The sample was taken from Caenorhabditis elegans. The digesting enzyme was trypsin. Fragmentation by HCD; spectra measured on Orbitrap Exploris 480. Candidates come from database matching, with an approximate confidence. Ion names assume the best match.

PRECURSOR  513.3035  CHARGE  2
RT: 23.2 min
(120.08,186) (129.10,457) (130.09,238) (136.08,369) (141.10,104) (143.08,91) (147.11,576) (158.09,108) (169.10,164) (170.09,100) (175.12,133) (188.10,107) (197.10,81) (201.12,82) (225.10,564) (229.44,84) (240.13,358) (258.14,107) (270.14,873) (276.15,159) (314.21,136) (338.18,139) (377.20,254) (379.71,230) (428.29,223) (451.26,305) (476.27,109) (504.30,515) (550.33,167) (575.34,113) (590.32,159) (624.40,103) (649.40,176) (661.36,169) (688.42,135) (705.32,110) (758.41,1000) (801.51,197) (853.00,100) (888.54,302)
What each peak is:
147.11,y1
276.15,y2
377.20,y3
476.27,y4
575.34,y5
688.42,y6
801.51,y7
888.54,y8
225.10,b2
338.18,b3
451.26,b4
550.33,b5
649.40,b6
129.10,y1-H2O
130.09,y1-NH3
258.14,y2-H2O
197.10,a2
504.30,parent-H2O^2+
201.12,int. SL
314.21,int. SLI
Sequence: HSLIVVTEK [very strong]
Modifications: none; Calculated monoisotopic mass: 1024.5917 Da; Precursor error: +0.7 ppm; Share of listed intensity explained: 50%; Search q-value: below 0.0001; Precursor neutral mass: 1024.592 Da; Order not fixed by the main ion series: none